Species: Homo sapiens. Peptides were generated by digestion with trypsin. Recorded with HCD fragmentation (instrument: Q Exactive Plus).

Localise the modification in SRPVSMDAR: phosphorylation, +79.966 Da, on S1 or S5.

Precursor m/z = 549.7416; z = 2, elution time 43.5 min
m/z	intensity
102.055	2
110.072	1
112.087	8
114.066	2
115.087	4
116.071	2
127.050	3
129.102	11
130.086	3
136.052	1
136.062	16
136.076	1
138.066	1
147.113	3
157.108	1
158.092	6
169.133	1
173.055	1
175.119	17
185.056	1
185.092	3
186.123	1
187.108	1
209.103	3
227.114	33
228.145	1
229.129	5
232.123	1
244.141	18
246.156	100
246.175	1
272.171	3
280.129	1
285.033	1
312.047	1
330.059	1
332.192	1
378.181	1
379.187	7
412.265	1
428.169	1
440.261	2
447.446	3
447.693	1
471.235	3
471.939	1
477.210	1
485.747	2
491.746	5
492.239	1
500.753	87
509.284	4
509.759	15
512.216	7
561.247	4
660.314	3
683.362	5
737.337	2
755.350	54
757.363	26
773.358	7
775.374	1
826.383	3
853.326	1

S5 is the modified position, so the peptide reads SRPVS[+79.9663]MDAR. b2 at 244.141 and b4 at 440.261 can be matched with the modification on S5, but not with it on S1.

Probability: 99%
Matched peaks: 112.087 is imm. R-NH3; 157.108 is y1-H2O; 158.092 is y1-NH3; 175.119 is y1; 227.114 is b2-NH3; 228.145 is y2-H2O; 229.129 is y2-NH3; 244.141 is b2; 246.156 is y2; 378.181 is b7-H3PO4(2+); 379.187 is y7-H3PO4(2+); 412.265 is a4; 440.261 is b4; 500.753 is parent-H3PO4(2+); 509.284 is b5-H3PO4; 561.247 is y5-H3PO4; 660.314 is y6-H3PO4; 755.350 is b7-H3PO4; 757.363 is y7-H3PO4; 826.383 is b8-H3PO4; 853.326 is b7